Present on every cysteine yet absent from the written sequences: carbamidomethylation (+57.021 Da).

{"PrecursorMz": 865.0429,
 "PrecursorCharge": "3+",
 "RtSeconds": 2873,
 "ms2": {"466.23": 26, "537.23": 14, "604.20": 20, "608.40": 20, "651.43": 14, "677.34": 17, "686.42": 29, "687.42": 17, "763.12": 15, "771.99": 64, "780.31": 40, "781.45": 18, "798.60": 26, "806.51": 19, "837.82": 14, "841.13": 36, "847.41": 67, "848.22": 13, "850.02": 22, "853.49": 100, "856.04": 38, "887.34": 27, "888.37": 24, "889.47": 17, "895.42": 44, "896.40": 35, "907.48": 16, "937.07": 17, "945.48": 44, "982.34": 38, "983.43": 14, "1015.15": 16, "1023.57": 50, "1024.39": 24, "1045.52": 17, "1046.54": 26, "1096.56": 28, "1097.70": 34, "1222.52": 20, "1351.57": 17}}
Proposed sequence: EAAEM(ox)GVVNHSVEQNSDGDAAYQR
ID confidence: highly likely, 90%
Elemental formula: C104H161N33O43S | Theoretical neutral mass: 2592.1147 Da | Error: -3.0 ppm | Matched intensity: 45% | Backbone bonds with an ion: 11 of 23 | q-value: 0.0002 | Neutral mass: 2592.107 Da | Stretches of unproven order: E1-A2, A3-M5, G6-V7, V8-V12, E13-Q14, G18-D19, Y22-R24
Fragment matches: 466.23 (y3), 537.23 (y4), 608.40 (y5), 780.31 (y7), 895.42 (y8), 982.34 (y9), 1096.56 (y10), 677.34 (y12²⁺), 945.48 (y17²⁺), 1023.57 (y19²⁺), 798.60 (y22³⁺), 806.51 (b15²⁺), 850.02 (b16²⁺), 907.48 (b17²⁺), 1222.52 (b12-H2O), 1351.57 (b13-H2O), 841.13 (b16-H2O²⁺), 781.45 (y7 13C), 983.43 (y9 13C)

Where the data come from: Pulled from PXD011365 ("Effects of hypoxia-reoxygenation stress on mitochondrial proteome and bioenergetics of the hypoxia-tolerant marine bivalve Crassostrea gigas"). Taxon: Magallana gigas. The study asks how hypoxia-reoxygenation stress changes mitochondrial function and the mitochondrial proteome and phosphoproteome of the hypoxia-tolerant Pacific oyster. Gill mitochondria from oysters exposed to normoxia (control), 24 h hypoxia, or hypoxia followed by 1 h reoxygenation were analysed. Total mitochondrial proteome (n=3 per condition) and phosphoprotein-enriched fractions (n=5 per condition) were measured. Proteins were cut into peptides with trypsin. The data were collected using CID fragmentation. Fragments were measured at unit resolution, so match them within 0.5 m/z.